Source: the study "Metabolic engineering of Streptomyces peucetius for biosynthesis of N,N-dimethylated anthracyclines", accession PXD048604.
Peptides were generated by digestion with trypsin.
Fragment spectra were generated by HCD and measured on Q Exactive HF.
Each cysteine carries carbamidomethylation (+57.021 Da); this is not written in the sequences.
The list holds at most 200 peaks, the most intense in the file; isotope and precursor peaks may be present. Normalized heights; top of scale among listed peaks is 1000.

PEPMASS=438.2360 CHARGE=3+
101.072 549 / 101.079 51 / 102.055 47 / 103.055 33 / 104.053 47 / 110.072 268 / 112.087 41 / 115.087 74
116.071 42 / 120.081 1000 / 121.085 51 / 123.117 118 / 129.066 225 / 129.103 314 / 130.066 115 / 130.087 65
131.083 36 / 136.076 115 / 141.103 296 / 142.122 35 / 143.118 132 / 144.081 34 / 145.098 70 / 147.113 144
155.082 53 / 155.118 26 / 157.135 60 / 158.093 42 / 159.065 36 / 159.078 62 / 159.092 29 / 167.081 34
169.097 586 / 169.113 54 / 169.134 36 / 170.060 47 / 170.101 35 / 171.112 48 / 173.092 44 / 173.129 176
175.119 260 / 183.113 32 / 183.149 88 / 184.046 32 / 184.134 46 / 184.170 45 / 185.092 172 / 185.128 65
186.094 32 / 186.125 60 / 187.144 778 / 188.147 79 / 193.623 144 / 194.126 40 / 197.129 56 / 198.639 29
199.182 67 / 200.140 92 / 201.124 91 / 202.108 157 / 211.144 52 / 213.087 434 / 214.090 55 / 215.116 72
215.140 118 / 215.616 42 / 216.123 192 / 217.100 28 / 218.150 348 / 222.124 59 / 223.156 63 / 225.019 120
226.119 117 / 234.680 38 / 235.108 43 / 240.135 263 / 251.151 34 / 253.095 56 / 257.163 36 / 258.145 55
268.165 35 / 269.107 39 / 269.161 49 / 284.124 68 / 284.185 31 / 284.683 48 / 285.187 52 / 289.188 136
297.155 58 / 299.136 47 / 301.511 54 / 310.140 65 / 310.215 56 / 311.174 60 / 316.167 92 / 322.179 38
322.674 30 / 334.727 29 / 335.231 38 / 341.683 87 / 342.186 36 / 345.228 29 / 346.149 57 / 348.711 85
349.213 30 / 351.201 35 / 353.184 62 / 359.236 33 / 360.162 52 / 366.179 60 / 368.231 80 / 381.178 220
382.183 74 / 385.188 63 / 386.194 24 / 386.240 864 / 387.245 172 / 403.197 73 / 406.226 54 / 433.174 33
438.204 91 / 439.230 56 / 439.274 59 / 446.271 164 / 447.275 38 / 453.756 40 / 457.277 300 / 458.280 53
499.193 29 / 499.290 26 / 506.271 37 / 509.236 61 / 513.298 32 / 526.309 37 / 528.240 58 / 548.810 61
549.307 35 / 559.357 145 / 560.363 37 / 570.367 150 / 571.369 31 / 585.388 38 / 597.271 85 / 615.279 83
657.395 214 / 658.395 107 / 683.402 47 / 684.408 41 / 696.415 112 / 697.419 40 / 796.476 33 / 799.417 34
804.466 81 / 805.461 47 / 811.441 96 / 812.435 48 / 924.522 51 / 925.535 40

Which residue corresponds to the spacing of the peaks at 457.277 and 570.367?
With a residue mass of 113.084, leucine or isoleucine (L/I) matches the gap of 113.090.

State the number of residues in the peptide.
14 residues.

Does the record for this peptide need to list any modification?
No, nothing to report.

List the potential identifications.
1) GAPDPAFSLAPAAK - 0.99

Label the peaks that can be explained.
y(1) +K	147.11
y(2) +A	218.15
y(3) +A	289.19
y(3)²⁺	145.10
y(4) +P	386.24
y(4)²⁺	193.62
y(5) +A	457.28
y(6) +L	570.37
y(7) +S	657.40
y(8) +F	804.47
b(2) +GA	129.07
b(3) +P	226.12
b(6) +DPA	509.24
y(1)-H2O	129.10
y(1)-NH3	130.09
y(2)-H2O	200.14
y(2)-NH3	201.12
y(4)-H2O	368.23
a(2)	101.07
APA internal	240.14
APD internal	284.12
PDP internal	310.14
APAA internal	311.17
PAF internal	316.17
APDP internal	381.18
PAFS internal	403.20
PDPAFS internal	615.28
Imm-F	120.08
Imm-F+i	121.09
y(4)²⁺+i	194.13
APDP internal+i	382.18
y(4)+i	387.25
y(5)+i	458.28
y(6)+i	571.37
y(7)+i	658.40
Probably co-isolated: TLATIDHITLGR (3+), giving y(1) 175.12, b(2) 215.14, y(3) 345.23, y(4) 446.27, y(5) 559.36, y(6) 696.42, y(7) 811.44